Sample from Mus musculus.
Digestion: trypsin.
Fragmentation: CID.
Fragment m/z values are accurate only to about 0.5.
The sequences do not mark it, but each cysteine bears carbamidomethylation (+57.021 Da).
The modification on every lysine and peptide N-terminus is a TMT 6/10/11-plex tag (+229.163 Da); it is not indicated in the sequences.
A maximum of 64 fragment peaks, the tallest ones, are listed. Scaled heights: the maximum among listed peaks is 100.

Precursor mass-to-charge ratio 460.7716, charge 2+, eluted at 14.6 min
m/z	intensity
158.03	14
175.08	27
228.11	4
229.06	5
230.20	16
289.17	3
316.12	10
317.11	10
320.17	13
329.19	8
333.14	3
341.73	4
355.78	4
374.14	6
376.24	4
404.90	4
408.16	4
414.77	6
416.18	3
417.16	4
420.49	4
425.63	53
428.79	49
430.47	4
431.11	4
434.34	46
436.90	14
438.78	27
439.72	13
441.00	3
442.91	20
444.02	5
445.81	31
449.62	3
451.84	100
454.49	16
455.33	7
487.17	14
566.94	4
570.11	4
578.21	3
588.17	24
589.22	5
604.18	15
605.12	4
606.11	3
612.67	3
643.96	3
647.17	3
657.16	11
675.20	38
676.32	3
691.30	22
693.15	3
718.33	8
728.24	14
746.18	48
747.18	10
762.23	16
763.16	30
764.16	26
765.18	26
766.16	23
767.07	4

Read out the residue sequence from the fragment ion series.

The neutral mass of the precursor (m/z 460.7716, 2+) is 919.529 Da.

The y ladder begins at 19.018 (water plus a proton) and is read from the C-terminus:
y1 175.08: +156.06 = R
y3 333.14: +158.06 = a mass that would fit A + S, or G + T
y4 434.34: +101.20 = T
y6 604.18: +169.84 = a mass that would fit A + V, or G + L/I
Gap from the last y ion to MH+: 316.36 = S with the terminal +229.16

Start at 1.007 (a proton) and follow the b series from the N-terminus:
b2 374.14: +373.13 = a mass that would fit G + S, after taking off the terminal +229.16
b3 487.17: +113.03 = L/I
b4 588.17: +101.00 = T
b5 675.20: +87.03 = S
b6 746.18: +70.98 = A
MH+ less water exceeds the last b ion by 156.35, corresponding to R

From b 374.14, y 604.18 and the neutral mass: 56.78 = G

Peptide: SGLTSAR | calculated mass: 919.529 Da. The mass differences alone cannot distinguish L from I.

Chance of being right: 98%
Annotation: {"158.03": "y1-NH3", "175.08": "y1", "229.06": "y2-NH3", "289.17": "a1", "316.12": "y3-NH3", "333.14": "y3", "374.14": "b2", "416.18": "y4-H2O", "417.16": "y4-NH3", "434.34": "y4", "451.84": "precursor-H2O++", "487.17": "b3", "588.17": "b4", "589.22": "b4 isotope", "604.18": "y6", "605.12": "y6 isotope", "657.16": "b5-H2O", "675.20": "b5", "676.32": "b5 isotope", "718.33": "a6", "728.24": "b6-H2O", "746.18": "b6", "747.18": "b6 isotope"}